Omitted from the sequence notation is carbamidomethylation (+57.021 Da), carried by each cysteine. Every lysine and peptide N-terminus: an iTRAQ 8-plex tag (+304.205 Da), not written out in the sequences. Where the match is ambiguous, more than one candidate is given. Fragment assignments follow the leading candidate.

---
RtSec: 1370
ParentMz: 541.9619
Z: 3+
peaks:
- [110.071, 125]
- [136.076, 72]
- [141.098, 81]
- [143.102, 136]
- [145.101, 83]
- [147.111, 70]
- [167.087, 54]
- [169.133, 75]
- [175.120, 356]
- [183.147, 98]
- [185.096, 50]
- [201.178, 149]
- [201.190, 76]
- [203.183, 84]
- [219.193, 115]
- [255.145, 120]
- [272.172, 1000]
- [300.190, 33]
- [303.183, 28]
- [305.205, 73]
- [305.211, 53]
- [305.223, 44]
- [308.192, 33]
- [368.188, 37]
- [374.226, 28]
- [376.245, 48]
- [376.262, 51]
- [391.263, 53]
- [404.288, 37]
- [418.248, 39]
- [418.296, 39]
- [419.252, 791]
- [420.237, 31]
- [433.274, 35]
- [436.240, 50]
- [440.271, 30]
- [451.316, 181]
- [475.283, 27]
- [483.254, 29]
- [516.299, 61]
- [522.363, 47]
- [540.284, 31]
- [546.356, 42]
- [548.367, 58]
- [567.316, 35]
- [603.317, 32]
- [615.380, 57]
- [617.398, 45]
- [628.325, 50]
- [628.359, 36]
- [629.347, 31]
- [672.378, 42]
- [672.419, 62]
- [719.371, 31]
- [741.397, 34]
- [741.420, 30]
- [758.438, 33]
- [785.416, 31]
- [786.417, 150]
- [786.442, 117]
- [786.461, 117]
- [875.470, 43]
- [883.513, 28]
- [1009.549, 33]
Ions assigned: 175.120 y1+; 185.096 y3-H2O++; 255.145 y2-NH3+; 272.172 y2+; 305.211 tag ion; 391.263 a1+; 419.252 b1+; 483.254 y4-NH3+; 516.299 b2+; 540.284 y5-NH3+; 567.316 internal PLAGID; 615.380 b3+; 741.420 y7+; 786.442 b5+; 1009.549 y10+
Peptide matches:
1) NPVGNPLAGIDPR - 99%
Formula: C64[13C]7H118N21[15N]O21
Share of listed intensity explained: 49%
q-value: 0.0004
Precursor neutral mass: 1622.864 Da

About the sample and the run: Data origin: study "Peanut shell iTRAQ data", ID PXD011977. Origin (species): Arachis hypogaea. Recorded for this sample: run type: fraction series; material: shell; extract: high-pH reversed-phase peptide fraction; itraq channels: mixed treatment conditions. The protease here was trypsin. Recorded on TripleTOF 5600.